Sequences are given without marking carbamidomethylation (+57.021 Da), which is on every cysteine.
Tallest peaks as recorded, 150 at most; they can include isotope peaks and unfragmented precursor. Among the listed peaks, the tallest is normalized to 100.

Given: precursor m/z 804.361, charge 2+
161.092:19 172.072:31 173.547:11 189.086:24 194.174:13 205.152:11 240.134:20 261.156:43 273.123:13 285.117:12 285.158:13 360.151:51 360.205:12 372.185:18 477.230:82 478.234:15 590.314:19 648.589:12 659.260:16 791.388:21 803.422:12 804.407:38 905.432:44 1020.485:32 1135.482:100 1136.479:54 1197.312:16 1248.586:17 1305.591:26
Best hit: STNGIDDNSNISENK (prob. 0.99)
Modified residues: none; Calculated mass: 1606.7071 Da; Intensity explained: 72%; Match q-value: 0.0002; Order taken from the database: S1-T2, S9-N10, S12-E13, N14-K15
Peak identities: 161.092 [a2] | 172.072 [int. NG] | 189.086 [b2] | 261.156 [y2] | 285.117 [b3-H2O] | 285.158 [int. NGI] | 360.151 [b4] | 372.185 [y3-H2O] | 477.230 [y4] | 478.234 [y4+i] | 590.314 [y5] | 791.388 [y7] | 905.432 [y8] | 1135.482 [y10] | 1136.479 [y10+i] | 1305.591 [y12]

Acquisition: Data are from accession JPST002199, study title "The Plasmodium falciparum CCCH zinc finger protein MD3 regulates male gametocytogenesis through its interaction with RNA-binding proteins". Experimental condition: organism: Plasmodium falciparum. The enzyme used for digestion was trypsin. Ions fragmented via HCD.